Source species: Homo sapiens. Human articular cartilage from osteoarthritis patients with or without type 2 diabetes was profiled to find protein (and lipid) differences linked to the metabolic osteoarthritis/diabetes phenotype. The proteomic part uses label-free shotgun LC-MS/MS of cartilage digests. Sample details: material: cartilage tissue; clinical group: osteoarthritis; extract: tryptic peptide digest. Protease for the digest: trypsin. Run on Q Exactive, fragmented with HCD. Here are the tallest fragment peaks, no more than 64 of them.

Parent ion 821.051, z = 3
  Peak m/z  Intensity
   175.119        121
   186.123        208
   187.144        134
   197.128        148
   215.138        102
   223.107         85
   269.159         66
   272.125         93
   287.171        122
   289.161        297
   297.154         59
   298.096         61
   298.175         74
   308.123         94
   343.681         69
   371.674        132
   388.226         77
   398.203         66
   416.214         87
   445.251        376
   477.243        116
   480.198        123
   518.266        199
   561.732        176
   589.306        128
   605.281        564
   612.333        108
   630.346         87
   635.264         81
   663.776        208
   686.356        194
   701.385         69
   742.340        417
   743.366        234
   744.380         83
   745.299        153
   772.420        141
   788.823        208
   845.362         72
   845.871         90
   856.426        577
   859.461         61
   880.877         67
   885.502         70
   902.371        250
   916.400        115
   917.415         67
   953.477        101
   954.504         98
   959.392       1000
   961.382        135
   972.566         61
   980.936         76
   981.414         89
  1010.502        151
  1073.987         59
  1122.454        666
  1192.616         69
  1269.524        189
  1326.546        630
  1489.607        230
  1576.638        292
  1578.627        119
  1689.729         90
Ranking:
1) LTTGKEAALSYGFYGC[Carbamidomethyl]HC[Carbamidomethyl]GVGGR	99%
Mods: carbamidomethylation on C16 and carbamidomethylation on C18
Intensity explained: 75%
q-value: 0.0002
Order not fixed by the main ion series: L1-T2, T3-E6
Annotated peaks:
| m/z | ion |
|---|---|
| 959.392 | y9 |
| 1122.454 | y10 |
| 1326.546 | y12 |
| 605.281 | y6 |
| 742.340 | y7 |
| 445.251 | y5 |
| 289.161 | y3 |
| 1576.638 | y14 |
| 902.371 | y8 |
| 743.366 | b14-17^2+ |
| 1489.607 | y13 |
| 788.823 | y14^2+ |
| 186.123 | internal-GK |
| 663.776 | y12^2+ |
| 1269.524 | y11 |
| 561.732 | y10^2+ |
| 197.128 | b2-18 |
| 772.420 | b8 |
| 187.144 | a2 |
| 371.674 | y7^2+ |
| 480.198 | y9^2+ |
| 287.171 | internal-TGK |
| 175.119 | y1 |
| 916.400 | y17^2+ |
| 612.333 | b6-18 |
| 215.138 | b2 |
| 308.123 | internal-SYG |
| 272.125 | internal-EAA |
| 845.871 | y15^2+ isotope |
| 1689.729 | y15 |
| 630.346 | b6 |
| 416.214 | internal-TGKE |
| 635.264 | y11^2+ |
| 388.226 | y4 |
| 298.175 | b3-18 |
| 845.362 | y15^2+ |
| 885.502 | b9 |
| 701.385 | b7 |
| 1192.616 | b12 |
| 880.877 | y16^2+ |
| 269.159 | internal-TGK-18 |
| 298.096 | internal-C[Carbamidomethyl]H |